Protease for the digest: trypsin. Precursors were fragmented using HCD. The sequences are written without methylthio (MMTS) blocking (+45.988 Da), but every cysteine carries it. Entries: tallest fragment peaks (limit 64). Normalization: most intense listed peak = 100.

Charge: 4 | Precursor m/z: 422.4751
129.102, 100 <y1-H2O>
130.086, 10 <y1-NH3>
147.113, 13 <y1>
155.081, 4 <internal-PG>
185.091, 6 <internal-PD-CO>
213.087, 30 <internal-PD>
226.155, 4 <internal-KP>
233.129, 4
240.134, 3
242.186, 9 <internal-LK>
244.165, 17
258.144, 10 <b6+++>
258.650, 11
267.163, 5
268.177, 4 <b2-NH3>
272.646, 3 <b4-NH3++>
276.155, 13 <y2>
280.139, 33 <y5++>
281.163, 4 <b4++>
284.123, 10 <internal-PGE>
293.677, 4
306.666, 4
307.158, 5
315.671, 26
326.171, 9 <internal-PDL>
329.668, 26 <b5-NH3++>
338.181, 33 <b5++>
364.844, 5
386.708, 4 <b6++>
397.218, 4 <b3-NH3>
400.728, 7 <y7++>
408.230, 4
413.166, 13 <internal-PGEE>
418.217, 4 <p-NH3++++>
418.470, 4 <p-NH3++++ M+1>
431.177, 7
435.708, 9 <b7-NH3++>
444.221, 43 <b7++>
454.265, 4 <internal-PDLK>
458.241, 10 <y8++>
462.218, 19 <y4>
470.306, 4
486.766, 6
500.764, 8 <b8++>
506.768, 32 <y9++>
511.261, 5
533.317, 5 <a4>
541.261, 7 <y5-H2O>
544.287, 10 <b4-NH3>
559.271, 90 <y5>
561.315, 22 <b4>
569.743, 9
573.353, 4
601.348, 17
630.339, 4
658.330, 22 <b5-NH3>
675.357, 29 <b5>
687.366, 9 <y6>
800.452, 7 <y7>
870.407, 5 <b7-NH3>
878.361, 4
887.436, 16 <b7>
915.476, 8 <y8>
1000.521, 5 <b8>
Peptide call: KREFNPDLKPGEEK
Match probability: 99%
Also possible: n/a
Mods: none
Chemical formula: C74H119N21O24
Cleavages seen: 9 of 13
Residues whose order the peaks leave open: K1-F4, G11-E12